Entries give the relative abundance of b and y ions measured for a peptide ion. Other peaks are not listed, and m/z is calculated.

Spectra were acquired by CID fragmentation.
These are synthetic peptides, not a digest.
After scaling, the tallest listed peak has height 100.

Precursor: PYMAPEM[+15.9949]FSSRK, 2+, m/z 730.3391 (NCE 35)
261.123,25 b2+
392.164,29 b3+
463.201,27 b4+
477.278,4 y4+
499.242,12 y8++
534.761,6 y9++
560.254,4 b5+
600.281,29 y10++
624.346,6 y5+
657.286,8 b11++
681.813,15 y11++
689.296,12 b6+
771.382,8 y6+
836.332,2 b7+
900.424,4 y7+
983.400,2 b8+
997.477,100 y8+
1068.514,31 y9+
1199.555,17 y10+

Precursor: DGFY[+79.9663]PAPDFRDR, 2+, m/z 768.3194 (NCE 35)
320.124,1 b3+
403.201,3 y6++
438.720,2 y7++
446.247,1 y3+
487.246,56 y8++
563.154,8 b4+
593.315,11 y4+
608.761,18 y9++
681.264,1 b11++
682.295,4 y10++
708.342,1 y5+
710.806,100 y11++
731.244,9 b6+
805.395,10 y6+
828.296,2 b7+
876.432,2 y7+
943.323,9 b8+
973.485,14 y8+
1090.392,1 b9+
1216.515,2 y9+
1246.493,2 b10+
1361.520,4 b11+
1363.583,1 y10+

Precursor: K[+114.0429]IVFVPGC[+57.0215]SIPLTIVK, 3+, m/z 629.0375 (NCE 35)
228.152,2 b3++
246.181,2 y2+
335.729,8 y6++
351.221,2 b5++
356.229,6 b2+
359.265,2 y3+
392.271,2 y7++
399.747,2 b6++
428.258,3 b7++
435.787,2 y8++
455.298,4 b3+
460.313,4 y4+
508.273,12 b8++
515.802,11 y9++
544.313,3 y10++
551.789,6 b9++
573.397,6 y5+
592.839,100 y11++
602.366,36 b4+
608.331,72 b10++
642.373,3 y12++
656.858,3 b11++
670.450,71 y6+
701.434,44 b5+
713.400,4 b12++
715.907,10 y13++
763.924,5 b13++
765.442,9 y14++
783.534,7 y7+
798.487,4 b6+
820.466,9 b14++
821.984,9 y15++
855.509,11 b7+
870.000,9 b15++
870.566,17 y8+
1015.539,2 b8+
1030.597,3 y9+
1087.618,2 y10+
1102.571,2 b9+
1215.655,2 b10+

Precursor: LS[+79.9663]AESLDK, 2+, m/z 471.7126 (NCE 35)
147.113,10 y1+
262.140,12 y2+
281.090,27 b2+
296.153,2 y5++
331.671,1 y6++
352.127,3 b3+
375.224,11 y3+
415.171,11 y7++
462.256,100 y4+
481.169,9 b4+
568.201,3 b5+
591.298,21 y5+
662.336,64 y6+
681.286,11 b6+
796.312,17 b7+
829.334,28 y7+